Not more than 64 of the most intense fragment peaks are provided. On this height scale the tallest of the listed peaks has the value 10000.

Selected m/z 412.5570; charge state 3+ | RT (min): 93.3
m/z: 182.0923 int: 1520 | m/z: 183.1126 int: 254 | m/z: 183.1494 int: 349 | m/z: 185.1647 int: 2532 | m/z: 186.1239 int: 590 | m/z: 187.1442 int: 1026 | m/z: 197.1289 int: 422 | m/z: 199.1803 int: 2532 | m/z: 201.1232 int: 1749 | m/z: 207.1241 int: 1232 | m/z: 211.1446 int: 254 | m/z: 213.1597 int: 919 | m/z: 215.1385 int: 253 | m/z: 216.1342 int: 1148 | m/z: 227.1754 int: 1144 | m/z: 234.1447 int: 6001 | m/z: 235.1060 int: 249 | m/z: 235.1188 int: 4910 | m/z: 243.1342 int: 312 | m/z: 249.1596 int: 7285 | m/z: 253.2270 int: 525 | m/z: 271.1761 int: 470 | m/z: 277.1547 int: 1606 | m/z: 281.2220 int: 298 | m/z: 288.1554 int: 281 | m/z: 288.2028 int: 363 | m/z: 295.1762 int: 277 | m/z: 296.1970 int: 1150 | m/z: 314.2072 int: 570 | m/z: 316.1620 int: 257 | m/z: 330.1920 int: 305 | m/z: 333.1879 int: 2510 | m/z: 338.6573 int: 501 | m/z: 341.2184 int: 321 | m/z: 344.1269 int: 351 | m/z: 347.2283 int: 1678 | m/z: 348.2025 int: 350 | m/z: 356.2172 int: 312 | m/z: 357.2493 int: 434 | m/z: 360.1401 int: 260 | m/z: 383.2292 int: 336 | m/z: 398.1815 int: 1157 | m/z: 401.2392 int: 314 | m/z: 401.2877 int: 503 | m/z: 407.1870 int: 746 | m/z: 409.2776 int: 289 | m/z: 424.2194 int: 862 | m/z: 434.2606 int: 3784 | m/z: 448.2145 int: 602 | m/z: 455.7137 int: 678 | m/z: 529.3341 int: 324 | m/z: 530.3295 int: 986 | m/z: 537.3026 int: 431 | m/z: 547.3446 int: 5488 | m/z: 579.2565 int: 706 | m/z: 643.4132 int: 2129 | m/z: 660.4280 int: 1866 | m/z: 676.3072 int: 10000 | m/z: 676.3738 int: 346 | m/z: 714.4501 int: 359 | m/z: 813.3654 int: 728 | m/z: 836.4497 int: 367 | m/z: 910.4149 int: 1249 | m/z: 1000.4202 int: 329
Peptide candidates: {"VLIPHPMDTGR": 0.99}
PTMs: none
Formula: C54H90N16O15S
Explained intensity: 28%
Backbone bonds with an ion: 7 of 10
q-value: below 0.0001
Measured neutral mass: 1234.649 Da
Residues whose order the peaks leave open: V1-L2, T9-R11
Fragment matches: 676.3072 (y6), 185.1647 (a2), 333.1879 (y3), 910.4149 (y8), 398.1815 (y7-H2O 2+), 213.1597 (b2), 407.1870 (y7 2+), 813.3654 (y7), 579.2565 (y5), 455.7137 (y8 2+), 448.2145 (y4), 338.6573 (y6 2+), 344.1269 (internal PMD), 348.2025 (internal IPH), 316.1620 (y3-NH3)

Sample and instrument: Origin (species): Chlorobaculum tepidum TLS. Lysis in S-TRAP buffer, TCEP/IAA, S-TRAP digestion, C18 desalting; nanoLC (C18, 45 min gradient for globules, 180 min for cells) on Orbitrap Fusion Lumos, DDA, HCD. Sample details: material: whole cell lysate; time: 40 hours post incubation. Proteins were digested with trypsin. Fragmented by HCD.